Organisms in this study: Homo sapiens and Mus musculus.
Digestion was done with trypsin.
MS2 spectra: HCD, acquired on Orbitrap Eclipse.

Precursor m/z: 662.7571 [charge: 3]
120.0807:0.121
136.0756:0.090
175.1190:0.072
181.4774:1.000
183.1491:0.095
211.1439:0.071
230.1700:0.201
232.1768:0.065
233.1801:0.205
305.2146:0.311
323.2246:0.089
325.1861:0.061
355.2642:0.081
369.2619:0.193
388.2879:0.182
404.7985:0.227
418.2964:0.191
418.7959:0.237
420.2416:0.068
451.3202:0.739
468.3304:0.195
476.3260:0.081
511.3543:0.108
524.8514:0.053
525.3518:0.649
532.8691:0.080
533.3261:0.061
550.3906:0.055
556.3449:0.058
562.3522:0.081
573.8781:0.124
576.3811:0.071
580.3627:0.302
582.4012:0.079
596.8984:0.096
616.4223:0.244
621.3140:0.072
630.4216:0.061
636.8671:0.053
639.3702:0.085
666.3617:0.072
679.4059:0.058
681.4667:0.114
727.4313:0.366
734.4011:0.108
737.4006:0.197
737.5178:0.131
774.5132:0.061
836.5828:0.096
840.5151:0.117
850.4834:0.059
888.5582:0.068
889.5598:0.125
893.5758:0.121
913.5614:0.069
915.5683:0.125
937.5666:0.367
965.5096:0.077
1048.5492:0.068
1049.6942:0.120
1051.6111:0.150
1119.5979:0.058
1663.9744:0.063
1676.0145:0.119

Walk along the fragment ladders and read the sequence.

The neutral mass is 1985.249 Da for the 3+ precursor at m/z 662.7571.

y ladder as read from the C-terminus, with water plus a proton (19.018) as the base:
y1 451.3202: +432.3024 = K(+304.21)
y2 580.3627: +129.0425 = E
y3 727.4313: +147.0686 = F
y4 840.5151: +113.0838 = L/I
y5 937.5666: +97.0515 = P
y6 1051.6111: +114.0445 = N
From the final y ion to the whole peptide (MH+): 934.65 = unidentified residues

b series read N-terminus first; origin at a proton (1.007):
b1 737.5178: +736.5105 = K(+304.21) with the terminal +304.21
b2 836.5828: +99.0650 = V
b4 1049.6942: +213.1114 = a mass that would fit G + R, or N + V

Given the precursor mass, the b ion at 836.5828 and the y ion at 1051.6111 break bonds that are 99.07 apart: V

The assignment is [TMTpro]-K[TMTpro]VVNPLFEK[TMTpro], and calculation gives its mass as 1985.250 Da. The mass differences alone cannot distinguish L from I.

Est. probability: 99%
Assigned peaks: imm(F) (120.0807); int. PL-28 (183.1491); int. PL (211.1439); cleaved tag (305.2146); int. NPL (325.1861); b1^2 (369.2619); b2^2 (418.7959); y1 (451.3202); b3^2 (468.3304); b4^2 (525.3518); y2-18 (562.3522); b5^2 (573.8781); y2 (580.3627); b6^2 (630.4216); y3 (727.4313); b1 (737.5178); b2 (836.5828); y4 (840.5151); y5 (937.5666); b4 (1049.6942); y6 (1051.6111)